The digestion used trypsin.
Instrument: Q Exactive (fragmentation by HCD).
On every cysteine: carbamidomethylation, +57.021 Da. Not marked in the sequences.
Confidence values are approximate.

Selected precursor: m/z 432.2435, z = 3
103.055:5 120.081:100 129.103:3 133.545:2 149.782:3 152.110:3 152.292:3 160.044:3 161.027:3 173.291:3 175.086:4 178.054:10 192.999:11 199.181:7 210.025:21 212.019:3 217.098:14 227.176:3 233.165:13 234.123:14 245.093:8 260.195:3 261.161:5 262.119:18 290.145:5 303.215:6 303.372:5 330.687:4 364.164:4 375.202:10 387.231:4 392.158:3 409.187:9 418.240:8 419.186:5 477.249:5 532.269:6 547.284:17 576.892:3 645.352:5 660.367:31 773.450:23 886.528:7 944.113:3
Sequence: FNFLILEDRK
Probability: 0.99
PTMs: none | Molecular formula: C61H95N15O16 | Mass error: +0.4 ppm | Backbone bonds with an ion: 7 of 9 | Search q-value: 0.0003
Explained peaks: y2 (303.215) | y2++ (152.110) | y3 (418.240) | y4 (547.284) | y5 (660.367) | y5++ (330.687) | y6 (773.450) | y6++ (387.231) | y7 (886.528) | b2 (262.119) | b3 (409.187) | y1-H2O (129.103) | b2-NH3 (245.093) | b3-NH3 (392.158) | a2 (234.123) | internal LI-CO (199.181) | internal LI (227.176) | internal FL-CO (233.165) | internal FL (261.161) | internal NFL (375.202) | imm(F) (120.081)